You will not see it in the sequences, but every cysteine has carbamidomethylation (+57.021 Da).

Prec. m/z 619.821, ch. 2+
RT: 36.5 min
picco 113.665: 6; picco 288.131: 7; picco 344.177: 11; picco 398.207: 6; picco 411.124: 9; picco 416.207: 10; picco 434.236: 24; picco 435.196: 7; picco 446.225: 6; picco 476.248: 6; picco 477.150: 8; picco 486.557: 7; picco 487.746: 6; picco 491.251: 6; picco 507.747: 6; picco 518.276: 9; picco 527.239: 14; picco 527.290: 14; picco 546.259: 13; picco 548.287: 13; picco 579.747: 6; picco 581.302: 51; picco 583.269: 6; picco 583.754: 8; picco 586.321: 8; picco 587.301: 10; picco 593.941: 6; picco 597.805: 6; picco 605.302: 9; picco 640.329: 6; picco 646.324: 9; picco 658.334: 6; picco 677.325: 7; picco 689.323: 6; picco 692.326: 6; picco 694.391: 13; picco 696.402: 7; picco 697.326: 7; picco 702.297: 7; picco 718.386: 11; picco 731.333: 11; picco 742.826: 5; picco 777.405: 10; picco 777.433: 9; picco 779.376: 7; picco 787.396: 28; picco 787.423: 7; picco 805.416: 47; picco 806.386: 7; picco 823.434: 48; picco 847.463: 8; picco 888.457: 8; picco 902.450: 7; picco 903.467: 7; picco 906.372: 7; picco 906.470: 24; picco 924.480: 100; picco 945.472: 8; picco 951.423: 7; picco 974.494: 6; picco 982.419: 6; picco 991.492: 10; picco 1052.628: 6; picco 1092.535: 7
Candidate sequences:
1. ADKTEIFWTK, probability 0.99
Modifications: none
Chemical formula: C58H87N13O17
Monoisotopic mass: 1237.6343 Da
Intensity explained: 56%
Cleavages seen: 7 of 9
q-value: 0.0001
Residues the ladder does not order: A1-K3
Assigned peaks: y7 = 924.480, y4 = 581.302, y6 = 823.434, b7 = 805.416, b7-H2O = 787.396, y3 = 434.236, y7-H2O = 906.470, b5-H2O = 527.239, y5 = 694.391, int IFWT = 548.287, b8 = 991.492, b4 = 416.207, y8-NH3++ = 518.276, b9 = 1092.535, int WT = 288.131, b4-H2O = 398.207, b6 = 658.334, b6-H2O = 640.329, int TEIF = 491.251

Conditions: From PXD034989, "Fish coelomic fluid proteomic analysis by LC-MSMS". Peptides were produced with trypsin as the protease. The instrument in this experiment was timsTOF Pro.